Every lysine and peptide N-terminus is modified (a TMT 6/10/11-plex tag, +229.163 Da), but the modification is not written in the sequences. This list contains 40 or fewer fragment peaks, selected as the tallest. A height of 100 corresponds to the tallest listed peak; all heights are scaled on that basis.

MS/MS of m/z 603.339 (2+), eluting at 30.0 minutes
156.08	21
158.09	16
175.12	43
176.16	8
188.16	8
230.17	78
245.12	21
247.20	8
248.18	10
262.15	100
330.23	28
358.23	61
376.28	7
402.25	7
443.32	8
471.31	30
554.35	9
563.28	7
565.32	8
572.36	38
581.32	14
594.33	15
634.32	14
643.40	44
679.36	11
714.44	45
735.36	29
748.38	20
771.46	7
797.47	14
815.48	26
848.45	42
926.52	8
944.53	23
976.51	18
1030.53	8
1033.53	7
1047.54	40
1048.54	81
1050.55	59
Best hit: QLTAATESR, 99%
Matched intensity: 67%
Bond coverage: 8 of 8
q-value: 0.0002
Measured neutral mass: 1204.663 Da
Residues whose order the peaks leave open: none
Annotated peaks: y1 = 175.12 | y2 = 262.15 | y5 = 563.28 | y6 = 634.32 | y7 = 735.36 | y8 = 848.45 | b1 = 358.23 | b2 = 471.31 | b3 = 572.36 | b4 = 643.40 | b5 = 714.44 | b6 = 815.48 | b7 = 944.53 | y1-NH3 = 158.09 | y2-NH3 = 245.12 | b3-H2O = 554.35 | b6-H2O = 797.47 | b7-H2O = 926.52 | a1 = 330.23 | a2 = 443.32 | parent-H2O(2+) = 594.33 | cleaved tag = 230.17

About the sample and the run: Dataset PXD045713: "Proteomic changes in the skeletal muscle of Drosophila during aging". In terms of species, the sample is from Drosophila melanogaster. Recorded for this sample: run type: fraction series; strain: w1118; material: thorax (skeletal muscle), male; mixed conditions: age 1 week and 8 weeks; fraction: 13. Digestion enzyme: trypsin. MS instrument: Orbitrap Fusion | fragmentation: HCD.